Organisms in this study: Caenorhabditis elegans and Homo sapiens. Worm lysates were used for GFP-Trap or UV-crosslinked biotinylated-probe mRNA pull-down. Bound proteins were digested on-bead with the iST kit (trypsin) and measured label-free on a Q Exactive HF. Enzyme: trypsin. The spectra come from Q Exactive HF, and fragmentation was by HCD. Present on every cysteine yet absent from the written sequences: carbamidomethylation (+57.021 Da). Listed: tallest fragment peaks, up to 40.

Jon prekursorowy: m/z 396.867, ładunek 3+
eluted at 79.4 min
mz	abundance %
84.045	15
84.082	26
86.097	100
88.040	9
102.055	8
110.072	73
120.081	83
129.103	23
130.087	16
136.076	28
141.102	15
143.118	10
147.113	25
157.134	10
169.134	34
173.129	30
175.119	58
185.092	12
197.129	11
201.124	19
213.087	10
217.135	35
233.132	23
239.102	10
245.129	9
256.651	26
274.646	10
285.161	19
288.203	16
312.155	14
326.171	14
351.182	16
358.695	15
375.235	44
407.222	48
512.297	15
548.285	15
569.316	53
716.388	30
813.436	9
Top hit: M(ox)LDPFGHSLR
ID confidence: very strong, 99%
Modified residues: oxidation on M1; Calculated monoisotopic mass: 1187.5757 Da; Bonds covered: 7 of 9; Measured neutral mass: 1187.579 Da; Order not fixed by the main ion series: M1-D3
Peaks accounted for:
  175.119 y1
  288.203 y2
  375.235 y3
  512.297 y4
  256.651 y4^2
  569.316 y5
  285.161 y5^2
  716.388 y6
  358.695 y6^2
  813.436 y7
  407.222 y7^2
  197.129 b2-64
  312.155 b3-64
  233.132 a2
  173.129 internal-SL-28
  185.092 internal-DP-28
  201.124 internal-SL
  213.087 internal-DP
  217.135 internal-PF-28
  245.129 internal-PF
  326.171 internal-LDP
  86.097 imm(L/I)
  88.040 imm(D)
  110.072 imm(H)
  120.081 imm(F)